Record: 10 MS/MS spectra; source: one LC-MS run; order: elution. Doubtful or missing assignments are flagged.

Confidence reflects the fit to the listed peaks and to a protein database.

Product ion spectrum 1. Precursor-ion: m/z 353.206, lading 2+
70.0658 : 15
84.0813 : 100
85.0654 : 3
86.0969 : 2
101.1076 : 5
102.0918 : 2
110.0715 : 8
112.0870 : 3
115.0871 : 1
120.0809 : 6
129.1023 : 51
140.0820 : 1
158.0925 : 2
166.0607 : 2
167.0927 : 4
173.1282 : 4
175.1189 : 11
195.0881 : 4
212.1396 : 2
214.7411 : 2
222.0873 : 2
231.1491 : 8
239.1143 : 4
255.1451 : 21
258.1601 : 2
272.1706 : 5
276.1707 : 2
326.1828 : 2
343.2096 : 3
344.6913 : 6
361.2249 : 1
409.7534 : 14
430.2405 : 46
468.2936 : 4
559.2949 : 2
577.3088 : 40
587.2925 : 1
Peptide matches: no peptide assigned

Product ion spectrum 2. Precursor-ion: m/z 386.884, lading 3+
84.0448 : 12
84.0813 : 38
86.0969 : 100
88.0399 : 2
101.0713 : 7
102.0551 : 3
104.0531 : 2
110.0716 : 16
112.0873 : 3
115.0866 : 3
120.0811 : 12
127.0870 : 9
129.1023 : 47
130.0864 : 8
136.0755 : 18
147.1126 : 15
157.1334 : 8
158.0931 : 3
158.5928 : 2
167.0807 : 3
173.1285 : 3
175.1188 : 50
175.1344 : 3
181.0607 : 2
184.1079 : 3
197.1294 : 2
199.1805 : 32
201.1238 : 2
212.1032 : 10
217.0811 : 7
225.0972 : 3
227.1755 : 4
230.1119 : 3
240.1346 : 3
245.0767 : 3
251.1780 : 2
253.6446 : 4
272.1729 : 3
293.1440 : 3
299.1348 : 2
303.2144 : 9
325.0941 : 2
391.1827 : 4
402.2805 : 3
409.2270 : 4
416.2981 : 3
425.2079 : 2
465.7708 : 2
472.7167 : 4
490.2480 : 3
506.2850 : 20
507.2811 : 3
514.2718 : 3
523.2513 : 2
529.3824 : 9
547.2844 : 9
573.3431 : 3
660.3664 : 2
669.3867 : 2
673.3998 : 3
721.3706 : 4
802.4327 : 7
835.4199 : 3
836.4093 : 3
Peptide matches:
1) IIPNSQPPHR | possible, 60%
Assigned peaks:
ion	m/z
Q-NH3 immonium	84.0448
L/I immonium	86.0969
Q immonium	101.0713
H immonium	110.0716
R-NH3 immonium	112.0873
y(1)-NH3	158.0931
y(1)	175.1188
int PN-CO	184.1079
a(2)	199.1805
int PN	212.1032
b(2)	227.1755
y(4)^2	253.6446
int PNS	299.1348
y(3)	409.2270
y(4)	506.2850
y(9)-H2O^2	514.2718
y(6)	721.3706
y(7)	835.4199

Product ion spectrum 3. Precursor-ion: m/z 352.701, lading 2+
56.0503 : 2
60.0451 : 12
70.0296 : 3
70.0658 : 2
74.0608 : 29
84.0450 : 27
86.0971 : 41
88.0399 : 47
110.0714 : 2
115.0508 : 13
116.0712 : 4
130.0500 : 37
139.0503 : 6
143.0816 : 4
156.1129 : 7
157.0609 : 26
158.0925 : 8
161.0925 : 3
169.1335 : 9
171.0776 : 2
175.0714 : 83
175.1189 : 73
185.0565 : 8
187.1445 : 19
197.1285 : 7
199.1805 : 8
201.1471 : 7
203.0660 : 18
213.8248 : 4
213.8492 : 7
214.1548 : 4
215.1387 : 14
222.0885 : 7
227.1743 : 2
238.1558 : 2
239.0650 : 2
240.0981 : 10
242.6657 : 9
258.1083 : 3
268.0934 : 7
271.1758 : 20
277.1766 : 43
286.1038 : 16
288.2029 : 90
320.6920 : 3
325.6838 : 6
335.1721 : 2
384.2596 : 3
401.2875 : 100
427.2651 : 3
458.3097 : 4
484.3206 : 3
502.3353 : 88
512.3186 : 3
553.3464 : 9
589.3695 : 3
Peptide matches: no confident match

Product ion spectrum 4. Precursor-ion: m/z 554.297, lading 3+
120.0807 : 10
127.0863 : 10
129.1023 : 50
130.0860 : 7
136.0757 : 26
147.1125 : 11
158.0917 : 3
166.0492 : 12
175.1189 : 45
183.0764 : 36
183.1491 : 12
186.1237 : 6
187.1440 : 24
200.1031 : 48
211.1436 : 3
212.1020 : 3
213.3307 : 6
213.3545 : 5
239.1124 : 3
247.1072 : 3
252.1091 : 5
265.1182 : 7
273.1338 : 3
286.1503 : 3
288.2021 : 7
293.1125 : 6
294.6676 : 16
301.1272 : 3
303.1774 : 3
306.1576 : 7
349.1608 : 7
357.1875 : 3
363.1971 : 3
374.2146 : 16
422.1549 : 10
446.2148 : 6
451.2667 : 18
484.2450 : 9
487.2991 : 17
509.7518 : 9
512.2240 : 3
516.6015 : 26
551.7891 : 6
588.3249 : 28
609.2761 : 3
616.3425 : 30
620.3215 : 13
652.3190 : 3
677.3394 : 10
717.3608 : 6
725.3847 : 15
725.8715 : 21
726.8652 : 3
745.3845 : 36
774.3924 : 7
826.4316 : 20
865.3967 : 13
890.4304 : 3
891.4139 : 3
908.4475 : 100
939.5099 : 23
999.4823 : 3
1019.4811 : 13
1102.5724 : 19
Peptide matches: none found

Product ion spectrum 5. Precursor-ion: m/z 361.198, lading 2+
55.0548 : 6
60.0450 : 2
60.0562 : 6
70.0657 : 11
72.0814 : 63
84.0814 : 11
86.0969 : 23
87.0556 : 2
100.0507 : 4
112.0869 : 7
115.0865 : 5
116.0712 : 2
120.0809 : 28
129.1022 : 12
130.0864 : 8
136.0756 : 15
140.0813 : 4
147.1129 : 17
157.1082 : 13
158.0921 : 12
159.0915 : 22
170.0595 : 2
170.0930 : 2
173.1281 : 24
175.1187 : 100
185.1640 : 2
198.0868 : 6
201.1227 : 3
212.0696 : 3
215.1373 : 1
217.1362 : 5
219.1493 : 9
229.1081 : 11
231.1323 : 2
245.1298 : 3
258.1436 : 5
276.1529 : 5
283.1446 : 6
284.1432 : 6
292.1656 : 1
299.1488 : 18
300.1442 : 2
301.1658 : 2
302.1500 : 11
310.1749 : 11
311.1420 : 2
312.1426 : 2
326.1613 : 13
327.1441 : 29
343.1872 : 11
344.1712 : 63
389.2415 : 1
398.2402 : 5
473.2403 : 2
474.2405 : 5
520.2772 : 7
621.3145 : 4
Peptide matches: no peptide assigned

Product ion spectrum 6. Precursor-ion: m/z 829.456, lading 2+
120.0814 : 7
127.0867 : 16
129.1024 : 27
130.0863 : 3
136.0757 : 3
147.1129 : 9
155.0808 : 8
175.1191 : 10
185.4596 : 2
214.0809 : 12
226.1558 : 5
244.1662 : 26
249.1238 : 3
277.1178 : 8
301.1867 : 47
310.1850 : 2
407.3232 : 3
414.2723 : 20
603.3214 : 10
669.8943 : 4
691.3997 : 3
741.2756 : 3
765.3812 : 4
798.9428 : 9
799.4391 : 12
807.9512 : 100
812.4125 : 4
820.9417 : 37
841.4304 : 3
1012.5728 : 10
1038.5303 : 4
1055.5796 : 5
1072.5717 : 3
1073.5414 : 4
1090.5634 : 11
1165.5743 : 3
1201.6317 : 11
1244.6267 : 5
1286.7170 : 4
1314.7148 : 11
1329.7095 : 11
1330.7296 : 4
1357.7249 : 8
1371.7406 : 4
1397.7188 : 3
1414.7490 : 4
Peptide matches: none found

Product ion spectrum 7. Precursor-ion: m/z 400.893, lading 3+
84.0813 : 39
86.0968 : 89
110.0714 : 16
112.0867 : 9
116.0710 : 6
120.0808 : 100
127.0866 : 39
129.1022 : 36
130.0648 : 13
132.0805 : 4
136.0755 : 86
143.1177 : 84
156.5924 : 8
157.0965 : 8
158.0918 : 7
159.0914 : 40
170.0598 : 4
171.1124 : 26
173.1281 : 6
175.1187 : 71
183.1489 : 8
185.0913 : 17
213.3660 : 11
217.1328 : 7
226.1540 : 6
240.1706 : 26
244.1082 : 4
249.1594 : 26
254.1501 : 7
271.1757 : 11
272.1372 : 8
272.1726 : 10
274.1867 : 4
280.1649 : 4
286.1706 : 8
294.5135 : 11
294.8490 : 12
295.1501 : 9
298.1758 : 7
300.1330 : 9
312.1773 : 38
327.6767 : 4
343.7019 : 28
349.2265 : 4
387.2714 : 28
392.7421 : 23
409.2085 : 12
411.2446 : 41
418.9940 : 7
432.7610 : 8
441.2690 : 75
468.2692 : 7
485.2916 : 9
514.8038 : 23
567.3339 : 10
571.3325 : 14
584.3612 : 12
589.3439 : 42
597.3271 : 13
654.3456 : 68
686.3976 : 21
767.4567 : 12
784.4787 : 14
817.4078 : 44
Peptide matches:
1) KPSPPPREHR | possible, 45%
Assigned peaks:
ion	m/z
K-NH3 immonium	84.0813
H immonium	110.0714
R-NH3 immonium	112.0867
y(2)^2	156.5924
b(3)^2	157.0965
y(1)-NH3	158.0918
y(1)	175.1187
b(2)	226.1540
b(5)^2	254.1501
y(2)-NH3	295.1501
y(2)	312.1773
y(4)	597.3271

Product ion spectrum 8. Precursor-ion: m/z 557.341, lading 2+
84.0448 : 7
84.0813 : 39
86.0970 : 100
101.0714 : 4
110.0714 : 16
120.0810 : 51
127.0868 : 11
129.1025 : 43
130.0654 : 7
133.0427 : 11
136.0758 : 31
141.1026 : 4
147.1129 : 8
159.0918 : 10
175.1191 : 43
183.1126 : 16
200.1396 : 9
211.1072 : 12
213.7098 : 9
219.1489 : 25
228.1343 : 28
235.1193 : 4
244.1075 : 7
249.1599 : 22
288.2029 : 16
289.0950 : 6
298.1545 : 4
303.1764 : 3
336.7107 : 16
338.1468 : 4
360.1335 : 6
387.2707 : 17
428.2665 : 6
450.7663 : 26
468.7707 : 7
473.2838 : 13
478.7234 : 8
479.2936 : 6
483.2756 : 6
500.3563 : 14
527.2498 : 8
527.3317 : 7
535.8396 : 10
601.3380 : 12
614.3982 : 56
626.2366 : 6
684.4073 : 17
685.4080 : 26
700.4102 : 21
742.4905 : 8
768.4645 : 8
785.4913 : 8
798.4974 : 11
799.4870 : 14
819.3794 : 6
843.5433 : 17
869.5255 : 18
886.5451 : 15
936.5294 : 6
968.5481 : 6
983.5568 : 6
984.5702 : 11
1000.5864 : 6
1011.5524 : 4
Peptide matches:
1) LNTRLDILR | likely, 70%
Assigned peaks:
ion	m/z
L/I immonium	86.0970
y(1)	175.1191
a(2)	200.1396
b(2)-NH3	211.1072
b(2)	228.1343
y(2)	288.2029
y(6)-NH3	768.4645
y(6)	785.4913
y(7)-NH3	869.5255
y(7)	886.5451
y(8)-NH3	983.5568
y(8)	1000.5864
Likely also present: VFC[+57.0215]QAEHVVQGIAGR, charge 3, m/z 557.62; its peaks: y(3) 303.1764, y(5) 473.2838, y(6) 601.3380, y(7) 700.4102

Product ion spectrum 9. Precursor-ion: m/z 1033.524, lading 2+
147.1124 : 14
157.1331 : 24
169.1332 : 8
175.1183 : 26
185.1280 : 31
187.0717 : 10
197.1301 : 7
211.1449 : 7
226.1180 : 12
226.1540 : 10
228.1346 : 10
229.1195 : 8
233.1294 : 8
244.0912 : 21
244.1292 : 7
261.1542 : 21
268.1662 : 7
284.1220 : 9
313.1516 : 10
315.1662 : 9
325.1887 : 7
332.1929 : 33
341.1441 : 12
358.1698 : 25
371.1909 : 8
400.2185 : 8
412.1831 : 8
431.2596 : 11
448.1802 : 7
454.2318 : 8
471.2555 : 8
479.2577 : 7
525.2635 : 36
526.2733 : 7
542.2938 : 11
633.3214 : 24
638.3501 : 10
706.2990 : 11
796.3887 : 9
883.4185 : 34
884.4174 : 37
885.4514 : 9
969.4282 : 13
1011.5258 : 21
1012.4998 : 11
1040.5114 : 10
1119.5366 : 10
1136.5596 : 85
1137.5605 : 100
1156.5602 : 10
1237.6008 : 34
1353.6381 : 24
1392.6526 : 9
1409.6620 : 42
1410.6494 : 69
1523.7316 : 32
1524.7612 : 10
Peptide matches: no peptide assigned

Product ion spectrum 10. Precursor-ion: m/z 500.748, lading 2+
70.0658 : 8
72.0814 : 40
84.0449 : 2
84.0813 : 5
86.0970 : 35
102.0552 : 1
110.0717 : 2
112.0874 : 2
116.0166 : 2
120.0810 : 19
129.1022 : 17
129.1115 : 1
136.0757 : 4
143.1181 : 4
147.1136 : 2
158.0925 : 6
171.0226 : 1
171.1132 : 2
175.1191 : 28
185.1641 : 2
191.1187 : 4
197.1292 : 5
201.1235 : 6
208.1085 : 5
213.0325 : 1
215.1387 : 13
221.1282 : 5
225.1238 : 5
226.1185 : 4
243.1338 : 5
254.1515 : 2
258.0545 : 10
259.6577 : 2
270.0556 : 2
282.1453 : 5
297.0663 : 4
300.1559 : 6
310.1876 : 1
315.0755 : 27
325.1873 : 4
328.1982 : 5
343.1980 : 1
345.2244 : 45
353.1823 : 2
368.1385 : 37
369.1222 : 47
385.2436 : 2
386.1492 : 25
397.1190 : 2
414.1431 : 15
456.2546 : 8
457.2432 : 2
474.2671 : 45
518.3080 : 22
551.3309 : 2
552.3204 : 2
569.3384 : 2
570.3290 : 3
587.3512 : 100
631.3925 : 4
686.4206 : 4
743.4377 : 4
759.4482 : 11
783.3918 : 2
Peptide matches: unassigned

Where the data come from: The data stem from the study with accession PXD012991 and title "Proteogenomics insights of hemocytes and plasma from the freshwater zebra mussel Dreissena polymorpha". Taxon: Dreissena polymorpha. The digest was prepared with trypsin. For these measurements the instrument was Q Exactive.